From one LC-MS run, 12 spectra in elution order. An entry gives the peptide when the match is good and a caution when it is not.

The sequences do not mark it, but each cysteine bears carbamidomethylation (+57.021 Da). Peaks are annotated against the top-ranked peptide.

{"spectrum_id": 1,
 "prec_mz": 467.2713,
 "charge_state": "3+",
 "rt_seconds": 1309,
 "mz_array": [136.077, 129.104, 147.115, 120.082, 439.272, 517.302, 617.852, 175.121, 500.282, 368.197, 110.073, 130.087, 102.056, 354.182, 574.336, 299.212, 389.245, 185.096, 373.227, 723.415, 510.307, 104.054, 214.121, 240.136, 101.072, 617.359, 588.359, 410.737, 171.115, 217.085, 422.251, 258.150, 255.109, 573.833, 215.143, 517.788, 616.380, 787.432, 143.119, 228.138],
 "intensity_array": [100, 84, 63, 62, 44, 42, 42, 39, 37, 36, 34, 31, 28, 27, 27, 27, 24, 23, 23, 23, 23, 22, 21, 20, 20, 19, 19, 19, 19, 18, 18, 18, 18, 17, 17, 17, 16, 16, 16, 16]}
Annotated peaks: 147.115: y(1); 389.245: y(3); 517.302: y(4); 787.432: y(7); 129.104: y(1)-H2O; 130.087: y(1)-NH3; 258.150: y(2)-H2O; 101.072: imm Q; 102.056: imm E
Possible identities:
  LKEEIGNVQLEK, 85%

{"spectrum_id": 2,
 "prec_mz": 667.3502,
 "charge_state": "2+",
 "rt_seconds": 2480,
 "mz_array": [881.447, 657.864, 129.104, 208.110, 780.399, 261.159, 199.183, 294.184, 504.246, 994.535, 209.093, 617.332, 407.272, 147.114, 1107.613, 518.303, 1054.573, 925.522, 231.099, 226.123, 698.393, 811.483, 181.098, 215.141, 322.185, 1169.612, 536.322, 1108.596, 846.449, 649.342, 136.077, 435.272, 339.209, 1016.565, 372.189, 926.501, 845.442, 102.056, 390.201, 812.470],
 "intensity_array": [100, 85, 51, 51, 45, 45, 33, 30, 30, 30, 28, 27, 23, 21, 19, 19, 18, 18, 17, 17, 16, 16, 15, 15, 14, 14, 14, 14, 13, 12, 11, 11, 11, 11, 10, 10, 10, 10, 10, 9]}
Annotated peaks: no ion series assigned
Possible identities: none found

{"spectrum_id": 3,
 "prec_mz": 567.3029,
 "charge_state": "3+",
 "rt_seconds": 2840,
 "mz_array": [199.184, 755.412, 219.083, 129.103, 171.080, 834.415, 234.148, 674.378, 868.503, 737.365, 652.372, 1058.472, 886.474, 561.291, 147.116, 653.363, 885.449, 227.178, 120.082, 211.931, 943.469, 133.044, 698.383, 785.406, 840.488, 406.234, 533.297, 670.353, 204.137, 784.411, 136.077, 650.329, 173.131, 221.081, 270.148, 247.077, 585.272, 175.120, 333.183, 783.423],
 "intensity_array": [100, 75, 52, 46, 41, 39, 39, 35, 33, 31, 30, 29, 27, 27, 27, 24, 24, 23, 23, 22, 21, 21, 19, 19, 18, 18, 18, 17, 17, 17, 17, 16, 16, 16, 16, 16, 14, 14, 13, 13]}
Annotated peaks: 147.116: y(1); 234.148: y(2); 533.297: y(5); 670.353: y(6); 783.423: y(7); 943.469: y(8); 650.329: y(11)(2+); 737.365: y(13)(2+); 227.178: b(2); 129.103: y(1)-H2O; 585.272: y(10)-NH3(2+); 199.184: a(2); 561.291: parent-H2O(3+); 133.044: imm C(cam)
Possible identities:
  LISSLQDCLHGIESK, 99%

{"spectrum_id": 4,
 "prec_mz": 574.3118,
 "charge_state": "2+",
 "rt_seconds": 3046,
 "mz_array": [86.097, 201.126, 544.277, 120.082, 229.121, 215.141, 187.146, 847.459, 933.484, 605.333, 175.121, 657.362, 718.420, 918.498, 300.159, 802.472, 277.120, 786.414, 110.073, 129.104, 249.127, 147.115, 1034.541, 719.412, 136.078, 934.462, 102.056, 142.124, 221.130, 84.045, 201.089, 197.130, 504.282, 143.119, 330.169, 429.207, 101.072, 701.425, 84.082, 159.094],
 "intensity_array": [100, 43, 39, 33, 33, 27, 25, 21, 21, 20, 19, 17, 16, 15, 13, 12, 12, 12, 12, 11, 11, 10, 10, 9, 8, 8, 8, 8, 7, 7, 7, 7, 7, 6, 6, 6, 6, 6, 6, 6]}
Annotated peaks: 147.115: y(1); 544.277: y(5); 657.362: y(6); 786.414: y(7); 933.484: y(8); 1034.541: y(9); 215.141: b(2); 129.104: y(1)-H2O; 201.126: y(2)-NH3; 429.207: y(4)-H2O; 197.130: b(2)-H2O; 187.146: a(2); 221.130: int. TF-CO; 249.127: int. TF; 277.120: int. FE; 84.045: imm E-H2O; 84.082: imm K-NH3; 86.097: imm L/I; 102.056: imm E; 120.082: imm F
Possible identities:
  ITFELPDNAK, 85%
  LTFELPDNAK, 10%

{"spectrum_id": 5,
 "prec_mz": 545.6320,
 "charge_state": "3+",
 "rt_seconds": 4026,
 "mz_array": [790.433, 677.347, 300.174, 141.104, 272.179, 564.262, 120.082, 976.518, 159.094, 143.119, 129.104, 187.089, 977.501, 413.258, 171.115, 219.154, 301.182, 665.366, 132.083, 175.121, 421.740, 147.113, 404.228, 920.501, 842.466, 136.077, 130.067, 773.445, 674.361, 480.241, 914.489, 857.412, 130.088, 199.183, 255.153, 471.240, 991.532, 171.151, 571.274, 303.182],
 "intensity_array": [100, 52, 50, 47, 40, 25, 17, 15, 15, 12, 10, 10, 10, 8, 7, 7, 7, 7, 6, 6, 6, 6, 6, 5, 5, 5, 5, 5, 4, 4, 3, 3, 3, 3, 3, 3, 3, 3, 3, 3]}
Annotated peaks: 147.113: y(1); 665.366: y(7); 471.240: b(4); 857.412: b(8); 129.104: y(1)-H2O; 130.088: y(1)-NH3; 976.518: y(10)-H2O; 977.501: y(10)-NH3; 120.082: imm F; 136.077: imm Y
Possible identities:
  GHYILGDTLGVGTFGK, 40%

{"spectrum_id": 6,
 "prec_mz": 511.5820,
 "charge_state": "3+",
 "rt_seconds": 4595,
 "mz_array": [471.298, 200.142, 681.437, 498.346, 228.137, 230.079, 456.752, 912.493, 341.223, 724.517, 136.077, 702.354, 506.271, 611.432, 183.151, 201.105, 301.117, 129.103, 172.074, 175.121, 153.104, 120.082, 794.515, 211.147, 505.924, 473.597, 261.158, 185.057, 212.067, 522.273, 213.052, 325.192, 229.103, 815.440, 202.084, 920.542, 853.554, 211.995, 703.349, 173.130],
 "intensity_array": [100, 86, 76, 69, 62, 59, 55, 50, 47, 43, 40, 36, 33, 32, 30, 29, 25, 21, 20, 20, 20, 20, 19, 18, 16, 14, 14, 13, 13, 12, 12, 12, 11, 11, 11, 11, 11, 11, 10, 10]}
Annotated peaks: 175.121: y(1); 702.354: y(5); 815.440: y(6); 912.493: y(7); 456.752: y(7)(2+); 522.273: y(8)(2+); 230.079: b(2); 212.067: b(2)-H2O; 213.052: b(2)-NH3; 202.084: a(2); 120.082: imm F; 136.077: imm Y
Possible identities:
  DNYPMPIGHFWR, 99%

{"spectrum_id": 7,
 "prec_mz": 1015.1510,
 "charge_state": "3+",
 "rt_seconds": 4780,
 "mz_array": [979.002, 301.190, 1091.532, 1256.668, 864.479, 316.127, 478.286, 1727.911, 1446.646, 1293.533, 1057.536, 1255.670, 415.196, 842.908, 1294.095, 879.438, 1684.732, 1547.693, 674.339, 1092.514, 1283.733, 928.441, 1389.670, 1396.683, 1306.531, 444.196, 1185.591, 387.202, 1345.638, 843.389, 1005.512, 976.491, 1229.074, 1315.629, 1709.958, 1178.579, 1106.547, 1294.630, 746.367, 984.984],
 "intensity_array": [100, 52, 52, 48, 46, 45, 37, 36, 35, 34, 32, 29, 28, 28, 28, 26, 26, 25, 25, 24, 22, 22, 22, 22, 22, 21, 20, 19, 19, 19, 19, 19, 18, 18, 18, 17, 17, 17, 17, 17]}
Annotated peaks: 478.286: y(4); 879.438: y(8); 1091.532: y(10); 928.441: y(17)(2+); 984.984: y(18)(2+); 316.127: b(3); 415.196: b(4); 387.202: a(4)
Possible identities:
  SNNVEMDWVLK[Carbamyl]HTGPNSPDTANDGFVR, 40%

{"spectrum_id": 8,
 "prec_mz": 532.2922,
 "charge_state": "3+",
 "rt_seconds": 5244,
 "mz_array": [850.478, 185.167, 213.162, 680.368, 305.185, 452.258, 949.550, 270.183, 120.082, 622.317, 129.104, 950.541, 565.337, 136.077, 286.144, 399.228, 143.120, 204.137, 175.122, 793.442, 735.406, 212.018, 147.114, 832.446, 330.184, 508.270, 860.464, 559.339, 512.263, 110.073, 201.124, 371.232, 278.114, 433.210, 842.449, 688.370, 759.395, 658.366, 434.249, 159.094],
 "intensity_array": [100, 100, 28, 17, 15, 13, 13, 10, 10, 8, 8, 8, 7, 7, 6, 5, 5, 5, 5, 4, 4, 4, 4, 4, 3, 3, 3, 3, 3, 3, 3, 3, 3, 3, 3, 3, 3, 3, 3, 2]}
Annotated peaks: 175.122: y(1); 508.270: y(3); 622.317: y(4); 735.406: y(5); 559.339: b(5); 688.370: b(6); 759.395: b(7); 860.464: b(8); 842.449: b(8)-H2O; 120.082: imm F; 136.077: imm Y; 159.094: imm W
Possible identities:
  KPGYLEATLNWFR, 90%

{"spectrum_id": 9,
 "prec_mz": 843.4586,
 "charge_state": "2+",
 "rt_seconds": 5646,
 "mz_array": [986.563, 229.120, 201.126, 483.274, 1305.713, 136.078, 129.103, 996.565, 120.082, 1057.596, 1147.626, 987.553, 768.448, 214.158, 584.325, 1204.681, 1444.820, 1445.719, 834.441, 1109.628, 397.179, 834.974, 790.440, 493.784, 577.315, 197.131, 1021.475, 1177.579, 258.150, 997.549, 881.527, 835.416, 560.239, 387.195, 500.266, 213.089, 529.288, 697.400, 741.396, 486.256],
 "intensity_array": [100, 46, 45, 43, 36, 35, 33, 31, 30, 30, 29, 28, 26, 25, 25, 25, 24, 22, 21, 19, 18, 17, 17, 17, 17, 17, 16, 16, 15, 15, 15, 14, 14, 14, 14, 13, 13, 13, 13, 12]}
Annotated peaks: 483.274: y(4); 584.325: y(5); 697.400: y(6); 768.448: y(7); 881.527: y(8); 996.565: y(9); 1109.628: y(10); 397.179: b(4)-NH3; 560.239: b(5)-NH3; 214.158: a(2); 834.441: parent-H2O(2+); 136.078: imm Y
Possible identities:
  QIGDYLDIAITPPNR, 99%

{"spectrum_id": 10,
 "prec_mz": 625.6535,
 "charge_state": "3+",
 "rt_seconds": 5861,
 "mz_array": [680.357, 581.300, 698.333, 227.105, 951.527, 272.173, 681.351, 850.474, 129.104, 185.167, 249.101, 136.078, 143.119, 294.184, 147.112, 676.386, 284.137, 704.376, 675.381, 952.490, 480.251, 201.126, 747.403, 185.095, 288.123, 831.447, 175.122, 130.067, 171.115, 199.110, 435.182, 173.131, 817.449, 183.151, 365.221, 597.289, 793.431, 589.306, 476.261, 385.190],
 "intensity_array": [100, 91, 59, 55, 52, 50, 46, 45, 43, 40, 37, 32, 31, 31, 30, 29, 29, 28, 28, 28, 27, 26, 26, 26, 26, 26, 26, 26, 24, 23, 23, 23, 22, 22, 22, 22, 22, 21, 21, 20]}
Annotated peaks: 147.112: y(1); 294.184: y(2); 365.221: y(3); 480.251: y(4); 581.300: y(5); 680.357: y(6); 793.431: y(7); 850.474: y(8); 951.527: y(9); 476.261: y(9)(2+); 589.306: y(11)(2+); 185.095: b(2); 698.333: b(6); 129.104: y(1)-H2O; 288.123: int. ETG; 385.190: int. PWT
Possible identities:
  SPEPWTPETGLVTDAFK, 99%

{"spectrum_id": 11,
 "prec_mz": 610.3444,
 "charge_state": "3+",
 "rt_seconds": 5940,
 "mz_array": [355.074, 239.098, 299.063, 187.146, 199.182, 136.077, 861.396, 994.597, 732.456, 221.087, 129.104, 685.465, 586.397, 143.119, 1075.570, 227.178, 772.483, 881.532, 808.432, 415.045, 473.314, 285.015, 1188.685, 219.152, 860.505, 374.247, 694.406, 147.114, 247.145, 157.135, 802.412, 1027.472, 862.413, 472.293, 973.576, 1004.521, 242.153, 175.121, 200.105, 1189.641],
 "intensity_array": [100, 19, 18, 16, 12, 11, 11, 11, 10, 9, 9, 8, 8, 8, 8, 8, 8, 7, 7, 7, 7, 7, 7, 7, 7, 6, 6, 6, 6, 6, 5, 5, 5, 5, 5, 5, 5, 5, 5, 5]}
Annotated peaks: 147.114: y(1); 374.247: y(4); 473.314: y(5); 586.397: y(6); 685.465: y(7); 861.396: b(7); 129.104: y(1)-H2O; 1027.472: b(9)-H2O; 136.077: imm Y
Possible identities:
  YGLHQDFPSVVLVGLGK, 90%

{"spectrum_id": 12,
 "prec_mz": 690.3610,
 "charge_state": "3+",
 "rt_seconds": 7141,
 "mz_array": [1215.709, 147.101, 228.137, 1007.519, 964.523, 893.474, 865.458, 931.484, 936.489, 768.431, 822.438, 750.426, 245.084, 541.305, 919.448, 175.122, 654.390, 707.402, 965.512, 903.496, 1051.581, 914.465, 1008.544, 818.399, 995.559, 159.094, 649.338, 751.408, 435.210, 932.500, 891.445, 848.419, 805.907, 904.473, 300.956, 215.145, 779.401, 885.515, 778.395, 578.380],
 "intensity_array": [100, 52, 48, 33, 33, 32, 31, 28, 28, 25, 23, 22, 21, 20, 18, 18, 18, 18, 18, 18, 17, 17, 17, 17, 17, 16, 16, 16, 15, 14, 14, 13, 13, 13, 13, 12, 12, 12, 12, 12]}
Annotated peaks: 578.380: y(4); 750.426: y(6); 865.458: y(7); 936.489: y(8); 1007.519: y(9); 228.137: b(2); 541.305: b(5); 654.390: b(6); 768.431: b(7); 931.484: b(8); 848.419: y(7)-NH3; 919.448: y(8)-NH3; 751.408: b(7)-NH3; 914.465: b(8)-NH3
Possible identities:
  LNLEAINYMAADGDFK[Carbamyl]IK, 65%
  LNLEAINYMAADGDFKIK[Carbamyl], 25%

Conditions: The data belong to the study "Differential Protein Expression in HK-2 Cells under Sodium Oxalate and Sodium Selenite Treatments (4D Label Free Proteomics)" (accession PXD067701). Taxon: Homo sapiens. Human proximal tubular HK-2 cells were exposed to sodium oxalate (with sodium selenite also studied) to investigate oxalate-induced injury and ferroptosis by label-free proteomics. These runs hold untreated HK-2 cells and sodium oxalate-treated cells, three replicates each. Conditions of this sample: strain: HK-2; material: cells. The peptides result from digestion with trypsin. MS instrument: Q Exactive | fragmentation: HCD.